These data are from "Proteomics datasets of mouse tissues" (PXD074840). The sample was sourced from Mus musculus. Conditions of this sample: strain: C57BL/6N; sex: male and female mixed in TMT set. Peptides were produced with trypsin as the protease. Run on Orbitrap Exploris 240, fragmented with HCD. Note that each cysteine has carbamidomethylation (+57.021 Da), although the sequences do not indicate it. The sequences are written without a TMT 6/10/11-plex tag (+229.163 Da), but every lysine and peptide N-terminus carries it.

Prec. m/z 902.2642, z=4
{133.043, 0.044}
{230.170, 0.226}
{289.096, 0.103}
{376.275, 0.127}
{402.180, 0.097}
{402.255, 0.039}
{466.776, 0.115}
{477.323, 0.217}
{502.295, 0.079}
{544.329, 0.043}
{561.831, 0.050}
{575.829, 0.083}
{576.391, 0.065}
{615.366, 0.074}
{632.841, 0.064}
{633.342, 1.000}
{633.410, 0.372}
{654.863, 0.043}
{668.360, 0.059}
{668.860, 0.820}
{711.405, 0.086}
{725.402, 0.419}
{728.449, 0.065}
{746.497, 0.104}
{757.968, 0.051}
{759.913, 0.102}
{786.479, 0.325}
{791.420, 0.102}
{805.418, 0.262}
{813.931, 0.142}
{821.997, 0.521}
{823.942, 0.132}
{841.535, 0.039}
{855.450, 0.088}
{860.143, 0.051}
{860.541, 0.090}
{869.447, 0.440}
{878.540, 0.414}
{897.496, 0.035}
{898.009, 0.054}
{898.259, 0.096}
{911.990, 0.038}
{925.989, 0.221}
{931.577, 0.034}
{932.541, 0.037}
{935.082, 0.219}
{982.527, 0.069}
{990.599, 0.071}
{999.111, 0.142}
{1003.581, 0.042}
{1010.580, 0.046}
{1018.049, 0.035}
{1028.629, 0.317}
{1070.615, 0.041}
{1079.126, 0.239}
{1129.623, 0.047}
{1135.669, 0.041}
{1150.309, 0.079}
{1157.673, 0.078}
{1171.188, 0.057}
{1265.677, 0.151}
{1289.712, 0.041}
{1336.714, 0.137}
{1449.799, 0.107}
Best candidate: SKEEAFDAICQLIAGKEPANIGVTK (99%)
Mods: only the fixed ones | Molecular formula: C149[13C]16H273N35[15N]4O47S | Mass error: -0.9 ppm | Share of listed intensity explained: 87% | Cleavages seen: 22 of 24 | Protein match: Tubulin polymerization-promoting protein family member 3 (Tppp3, Q9CRB6) | Residues: 91-115 | Species: Mus musculus | Order taken from the database: S1-E3
Interpreted peaks:
376.275: y1
477.323: y2
576.391: y3
633.410: y4
746.497: y5
860.541: y6
931.577: y7
1028.629: y8
1157.673: y9
757.968: y10(2+)
786.479: y11(2+)
821.997: y12(2+)
878.540: y13(2+)
935.082: y14(2+)
999.111: y15(2+)
1079.126: y16(2+)
1135.669: y17(2+)
1171.188: y18(2+)
402.255: b3(2+)
932.541: b4
466.776: b4(2+)
1003.581: b5
502.295: b5(2+)
575.829: b6(2+)
1265.677: b7
633.342: b7(2+)
1336.714: b8
668.860: b8(2+)
1449.799: b9
725.402: b9(2+)
805.418: b10(2+)
869.447: b11(2+)
925.989: b12(2+)
982.527: b13(2+)
1018.049: b14(2+)
1289.712: b17(2+)
860.143: b17(3+)
990.599: y15-NH3(2+)
1070.615: y16-NH3(2+)
898.009: parent-NH3(4+)
289.096: int(CQ)
402.180: int(ICQ)
544.329: int(GKE)
615.366: int(AGKE)
133.043: C(cam) immonium
230.170: cleaved tag
898.259: parent-NH3(4+) isotope